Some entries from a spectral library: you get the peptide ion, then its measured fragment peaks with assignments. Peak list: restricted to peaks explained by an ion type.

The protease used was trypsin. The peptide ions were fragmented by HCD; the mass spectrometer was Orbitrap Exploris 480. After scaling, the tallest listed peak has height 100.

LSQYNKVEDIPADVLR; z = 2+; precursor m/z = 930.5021
- 101.0708/30 immonium Q
- 136.0757/12 immonium Y
- 175.1187/20 y1
- 311.1711/15 b3-H2O
- 329.1821/18 b3
- 387.2711/30 y3
- 474.2374/13 b4-H2O
- 492.2448/12 b4
- 606.2908/13 b5
- 670.3879/95 y6
- 734.3782/12 b6
- 766.4114/20 y13²⁺
- 783.4723/70 y7
- 815.4463/11 b7-H2O
- 816.4298/11 b7-NH3
- 821.9281/17 y14-NH3²⁺
- 830.4365/15 y14²⁺
- 833.4502/36 b7
- 873.9526/27 y15²⁺
- 898.4985/34 y8
- 921.4837/32 prec-H2O²⁺
- 921.9811/77 prec-NH3²⁺
- 962.4893/12 b8
- 1027.5408/91 y9
- 1077.5188/34 b9
- 1126.6047/100 y10
- 1190.5992/26 b10
- 1254.7052/30 y11
- 1368.7509/31 y12
- 1473.7275/11 b13
- 1531.8097/14 y13
Chance of being right: 90%